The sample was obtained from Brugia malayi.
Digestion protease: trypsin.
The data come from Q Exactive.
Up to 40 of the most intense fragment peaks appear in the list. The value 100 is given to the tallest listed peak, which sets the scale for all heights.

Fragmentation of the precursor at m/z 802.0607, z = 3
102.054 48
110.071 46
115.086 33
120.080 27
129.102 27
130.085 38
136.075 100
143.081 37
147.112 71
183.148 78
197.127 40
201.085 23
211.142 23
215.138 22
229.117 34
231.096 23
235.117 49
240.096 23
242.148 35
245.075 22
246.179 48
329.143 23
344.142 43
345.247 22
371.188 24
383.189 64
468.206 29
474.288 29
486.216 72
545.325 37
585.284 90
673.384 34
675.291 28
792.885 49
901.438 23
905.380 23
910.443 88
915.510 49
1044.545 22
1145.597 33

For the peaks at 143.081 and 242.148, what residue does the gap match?
The peaks are 99.067 apart, matching valine (V) with residue mass 99.068.

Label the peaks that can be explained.
147.112 = y1, 246.179 = y2, 345.247 = y3, 474.288 = y4, 545.325 = y5, 673.384 = y6, 915.510 = y8, 1044.545 = y9, 1145.597 = y10, 910.443 = y16^2, 143.081 = b2, 242.148 = b3, 371.188 = b4, 486.216 = b5, 585.284 = b6, 129.102 = y1-H2O, 130.085 = y1-NH3, 901.438 = y16-H2O^2, 468.206 = b5-H2O, 115.086 = a2, 183.148 = int PI-CO, 197.127 = int VP, 201.085 = int AE, 211.142 = int PI, 229.117 = int VE, 231.096 = int ET, 245.075 = int ED, 329.143 = int EQA, 344.142 = int VED, 383.189 = int PIGD, 675.291 = int PIGDYE, 102.054 = imm(E), 136.075 = imm(Y)

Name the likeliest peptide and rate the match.
AAVEDVPIGDYETELEQAEVVK
Certainty: 99%